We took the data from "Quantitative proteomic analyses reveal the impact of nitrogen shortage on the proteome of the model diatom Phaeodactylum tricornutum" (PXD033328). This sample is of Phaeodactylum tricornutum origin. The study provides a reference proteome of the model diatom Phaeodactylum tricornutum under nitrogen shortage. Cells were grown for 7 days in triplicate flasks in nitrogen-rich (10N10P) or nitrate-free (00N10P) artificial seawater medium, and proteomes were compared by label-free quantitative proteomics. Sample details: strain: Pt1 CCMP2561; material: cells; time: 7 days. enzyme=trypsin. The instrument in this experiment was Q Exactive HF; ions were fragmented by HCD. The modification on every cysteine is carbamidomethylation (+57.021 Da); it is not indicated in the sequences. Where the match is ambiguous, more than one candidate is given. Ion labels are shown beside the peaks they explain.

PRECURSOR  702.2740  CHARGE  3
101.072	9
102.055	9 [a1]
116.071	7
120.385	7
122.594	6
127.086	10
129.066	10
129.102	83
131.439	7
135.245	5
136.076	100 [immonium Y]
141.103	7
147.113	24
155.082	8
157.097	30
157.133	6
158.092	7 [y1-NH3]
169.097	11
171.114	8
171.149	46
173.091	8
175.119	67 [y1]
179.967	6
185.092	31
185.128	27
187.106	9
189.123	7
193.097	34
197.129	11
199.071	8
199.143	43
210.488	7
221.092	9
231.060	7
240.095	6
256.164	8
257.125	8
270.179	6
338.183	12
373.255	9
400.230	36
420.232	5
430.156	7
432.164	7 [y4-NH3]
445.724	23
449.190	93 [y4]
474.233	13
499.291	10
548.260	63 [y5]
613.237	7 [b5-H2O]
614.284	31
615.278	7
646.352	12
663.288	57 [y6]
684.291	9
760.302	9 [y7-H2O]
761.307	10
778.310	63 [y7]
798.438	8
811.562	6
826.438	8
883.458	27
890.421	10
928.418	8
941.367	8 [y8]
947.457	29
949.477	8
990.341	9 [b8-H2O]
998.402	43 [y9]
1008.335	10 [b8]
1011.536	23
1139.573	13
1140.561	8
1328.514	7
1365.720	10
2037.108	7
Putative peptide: EDEEKM(+15.99)DDVGYDDVGGCR 90%
PTMs: oxidation on M6
Elemental formula: C82H125N23O38S2
Intensity explained: 39%
Bond coverage: 8 of 17
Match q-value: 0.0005
Protein: Cell division cycle protein 48 (hCdc48, B5Y3R0)
Protein's organism: Phaeodactylum tricornutum